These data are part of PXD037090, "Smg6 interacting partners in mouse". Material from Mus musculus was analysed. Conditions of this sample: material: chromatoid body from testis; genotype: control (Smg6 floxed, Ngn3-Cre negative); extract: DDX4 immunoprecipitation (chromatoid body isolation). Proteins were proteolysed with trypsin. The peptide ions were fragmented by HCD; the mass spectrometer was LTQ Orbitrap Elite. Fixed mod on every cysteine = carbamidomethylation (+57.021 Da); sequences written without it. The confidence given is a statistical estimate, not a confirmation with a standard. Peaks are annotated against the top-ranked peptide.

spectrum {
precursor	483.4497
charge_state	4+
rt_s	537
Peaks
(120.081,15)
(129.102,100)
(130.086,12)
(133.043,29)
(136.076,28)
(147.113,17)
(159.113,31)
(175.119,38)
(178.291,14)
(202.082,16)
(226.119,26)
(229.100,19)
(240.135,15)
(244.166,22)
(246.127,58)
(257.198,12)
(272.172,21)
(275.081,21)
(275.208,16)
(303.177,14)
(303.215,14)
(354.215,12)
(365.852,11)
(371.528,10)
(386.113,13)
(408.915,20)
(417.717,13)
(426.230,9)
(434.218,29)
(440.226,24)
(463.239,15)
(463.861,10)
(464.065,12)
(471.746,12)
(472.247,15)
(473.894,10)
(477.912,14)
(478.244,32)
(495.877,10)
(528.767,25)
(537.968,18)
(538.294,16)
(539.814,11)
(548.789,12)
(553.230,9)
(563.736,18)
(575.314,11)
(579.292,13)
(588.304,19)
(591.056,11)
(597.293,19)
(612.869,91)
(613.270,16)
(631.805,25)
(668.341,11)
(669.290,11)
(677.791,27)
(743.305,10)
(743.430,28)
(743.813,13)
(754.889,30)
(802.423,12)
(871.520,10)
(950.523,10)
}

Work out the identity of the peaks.
a1 at 133.043, y1 at 175.119, a2 at 246.127, y2 at 303.215, y11+++ at 495.877, y13+++ at 553.230, y8++ at 563.736, y9++ at 613.270, y10++ at 677.791, y11++ at 743.305, y11++ iso1 at 743.813

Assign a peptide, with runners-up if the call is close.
{"CLGDMEVNHCHDCKR": 0.99}

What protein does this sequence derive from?
FYVE and coiled-coil domain-containing protein 1 (Fyco1, Q8VDC1), residues 1129 to 1143.

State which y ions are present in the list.
y1, y2, y8, y9, y10, y11 and y13.

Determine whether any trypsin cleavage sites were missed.
1, C-terminal to K14.

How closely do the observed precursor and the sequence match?
theoretical_mz=483.4498; error=-0.3 ppm.